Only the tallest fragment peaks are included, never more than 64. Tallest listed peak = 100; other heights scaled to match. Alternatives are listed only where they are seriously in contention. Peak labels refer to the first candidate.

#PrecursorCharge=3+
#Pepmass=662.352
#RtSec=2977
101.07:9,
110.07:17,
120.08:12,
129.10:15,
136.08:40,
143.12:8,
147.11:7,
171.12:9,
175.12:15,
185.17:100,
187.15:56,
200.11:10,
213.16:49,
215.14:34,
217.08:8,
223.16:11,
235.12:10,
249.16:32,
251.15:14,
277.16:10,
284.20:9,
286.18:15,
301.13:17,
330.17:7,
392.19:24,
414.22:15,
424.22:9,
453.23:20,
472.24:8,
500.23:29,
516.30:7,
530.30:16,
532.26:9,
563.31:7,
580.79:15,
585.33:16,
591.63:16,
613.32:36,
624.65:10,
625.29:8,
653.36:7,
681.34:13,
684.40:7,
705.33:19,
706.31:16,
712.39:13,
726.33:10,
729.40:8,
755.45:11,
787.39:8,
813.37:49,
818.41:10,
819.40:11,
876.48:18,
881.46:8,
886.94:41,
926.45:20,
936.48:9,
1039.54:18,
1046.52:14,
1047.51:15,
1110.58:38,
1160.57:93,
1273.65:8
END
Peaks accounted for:
175.12,y1
453.23,y3
625.29,y5
726.33,y6
813.37,y7
926.45,y8
532.26,y9²⁺
1160.57,y10
580.79,y10²⁺
1273.65,y11
787.39,y13²⁺
886.94,y15²⁺
591.63,y15³⁺
936.48,y16²⁺
624.65,y16³⁺
213.16,b2
284.20,b3
712.39,b6
530.30,b9²⁺
185.17,a2
143.12,internal VA-CO
171.12,internal VA
200.11,internal AQ
223.16,internal HI-CO
235.12,internal PH
251.15,internal HI
301.13,internal YH
414.22,internal YHI
500.23,internal AQYH
101.07,imm Q
110.07,imm H
120.08,imm F
136.08,imm Y
Proposed sequence: IVAQYHIPHISTGDMFR (confidence 0.99)
Mods: none
Monoisotopic mass: 1983.9989 Da
Explained intensity: 59%
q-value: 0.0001
Protein's organism: Brochothrix thermosphacta
Order not fixed by the main ion series: Y5-H6, G13-D14, M15-F16

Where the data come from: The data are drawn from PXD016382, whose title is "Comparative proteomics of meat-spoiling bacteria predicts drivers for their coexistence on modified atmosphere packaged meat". Protein cleavage by trypsin. For these measurements the instrument was Q Exactive HF-X and fragmentation was done by HCD.